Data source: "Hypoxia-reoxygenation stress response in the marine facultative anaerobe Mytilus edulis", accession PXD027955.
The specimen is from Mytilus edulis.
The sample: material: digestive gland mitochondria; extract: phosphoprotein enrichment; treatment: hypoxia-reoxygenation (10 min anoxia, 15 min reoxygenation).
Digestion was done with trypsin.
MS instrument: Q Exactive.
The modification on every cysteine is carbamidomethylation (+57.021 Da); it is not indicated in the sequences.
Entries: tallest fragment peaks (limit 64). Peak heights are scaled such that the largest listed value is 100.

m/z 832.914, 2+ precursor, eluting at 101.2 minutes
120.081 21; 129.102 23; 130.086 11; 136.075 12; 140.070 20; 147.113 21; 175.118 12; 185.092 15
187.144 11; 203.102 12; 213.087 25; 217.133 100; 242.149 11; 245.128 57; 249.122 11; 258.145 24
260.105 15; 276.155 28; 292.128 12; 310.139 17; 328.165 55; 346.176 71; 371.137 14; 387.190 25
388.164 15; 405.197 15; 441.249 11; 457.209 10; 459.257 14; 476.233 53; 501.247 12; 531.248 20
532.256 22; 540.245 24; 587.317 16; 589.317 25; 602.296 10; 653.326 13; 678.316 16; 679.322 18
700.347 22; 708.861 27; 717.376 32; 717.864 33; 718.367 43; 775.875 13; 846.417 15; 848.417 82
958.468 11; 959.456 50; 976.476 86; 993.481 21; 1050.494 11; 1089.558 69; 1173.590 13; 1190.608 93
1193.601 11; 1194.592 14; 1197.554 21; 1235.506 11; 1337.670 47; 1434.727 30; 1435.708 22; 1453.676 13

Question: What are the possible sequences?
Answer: ETPFTLQMQIAEEK, 99%

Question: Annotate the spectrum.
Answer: imm F at 120.081 | y1-H2O at 129.102 | y1-NH3 at 130.086 | y1 at 147.113 | a2 at 203.102 | b2-H2O at 213.087 | internal-PF-CO at 217.133 | internal-LQ at 242.149 | internal-PF at 245.128 | internal-FT at 249.122 | y2-H2O at 258.145 | internal-QM at 260.105 | y2 at 276.155 | b3-H2O at 310.139 | internal-TPF-H2O at 328.165 | internal-TPF at 346.176 | y3-H2O at 387.190 | internal-QMQ at 388.164 | y3 at 405.197 | b4-H2O at 457.209 | internal-PFTL at 459.257 | y4 at 476.233 | internal-LQMQ at 501.247 | internal-PFTLQ at 587.317 | y5 at 589.317 | y6-NH3 at 700.347 | y12-H2O++ at 708.861 | y6 at 717.376 | y12++ at 717.864 | y12++ 13C at 718.367 | y7 at 848.417 | y8-H2O at 958.468 | y8-NH3 at 959.456 | y8 at 976.476 | y9 at 1089.558 | y10-NH3 at 1173.590 | y10 at 1190.608 | y11 at 1337.670 | y12 at 1434.727

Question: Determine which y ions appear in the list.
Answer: y1, y2, y3, y4, y5, y6, y7, y8, y9, y10, y11 and y12.

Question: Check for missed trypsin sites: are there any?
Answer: No missed cleavages.